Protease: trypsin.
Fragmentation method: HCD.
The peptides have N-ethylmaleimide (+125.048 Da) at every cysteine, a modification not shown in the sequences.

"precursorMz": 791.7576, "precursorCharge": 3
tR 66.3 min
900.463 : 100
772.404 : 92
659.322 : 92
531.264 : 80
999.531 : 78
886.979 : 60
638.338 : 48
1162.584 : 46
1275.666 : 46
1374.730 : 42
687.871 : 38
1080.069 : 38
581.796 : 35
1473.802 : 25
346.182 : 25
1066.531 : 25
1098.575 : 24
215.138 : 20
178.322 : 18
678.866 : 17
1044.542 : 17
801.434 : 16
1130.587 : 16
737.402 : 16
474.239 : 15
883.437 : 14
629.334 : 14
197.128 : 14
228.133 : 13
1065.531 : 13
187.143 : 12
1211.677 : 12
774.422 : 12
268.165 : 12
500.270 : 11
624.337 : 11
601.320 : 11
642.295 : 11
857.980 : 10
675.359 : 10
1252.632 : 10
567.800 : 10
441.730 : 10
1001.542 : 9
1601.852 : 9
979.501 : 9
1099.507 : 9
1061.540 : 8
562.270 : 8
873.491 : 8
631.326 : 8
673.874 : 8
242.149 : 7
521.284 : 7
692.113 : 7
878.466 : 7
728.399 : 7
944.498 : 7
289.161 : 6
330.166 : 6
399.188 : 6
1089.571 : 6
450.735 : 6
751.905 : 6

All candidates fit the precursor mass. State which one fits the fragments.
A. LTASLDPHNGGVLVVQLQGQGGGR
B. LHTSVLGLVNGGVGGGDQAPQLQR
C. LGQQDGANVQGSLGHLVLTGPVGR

Candidate A, LTASLDPHNGGVLVVQLQGQGGGR. b and y ions that find a matching peak: 30 for A, 2 for B and 2 for C.

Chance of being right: 0.99
Labelled peaks: y3 at 289.161 | y4 at 346.182 | y5 at 474.239 | y6 at 531.264 | y7 at 659.322 | y7²⁺ at 330.166 | y8 at 772.404 | y9 at 900.463 | y9²⁺ at 450.735 | y10 at 999.531 | y10²⁺ at 500.270 | y12 at 1211.677 | y18²⁺ at 886.979 | y19²⁺ at 944.498 | y21²⁺ at 1044.542 | y22²⁺ at 1080.069 | y23²⁺ at 1130.587 | b2 at 215.138 | b6 at 601.320 | b12 at 1162.584 | b12²⁺ at 581.796 | b13 at 1275.666 | b13²⁺ at 638.338 | b14 at 1374.730 | b14²⁺ at 687.871 | b15 at 1473.802 | b15²⁺ at 737.402 | b16 at 1601.852 | b16²⁺ at 801.434 | b17²⁺ at 857.980 | y7-NH3 at 642.295 | y9-NH3 at 883.437 | y18-NH3²⁺ at 878.466 | b2-H2O at 197.128 | b3-H2O at 268.165 | b13-H2O²⁺ at 629.334 | b14-H2O²⁺ at 678.866 | b15-H2O²⁺ at 728.399 | a2 at 187.143 | int(VQ) at 228.133 | int(QL) at 242.149 | int(PHNGGV) at 562.270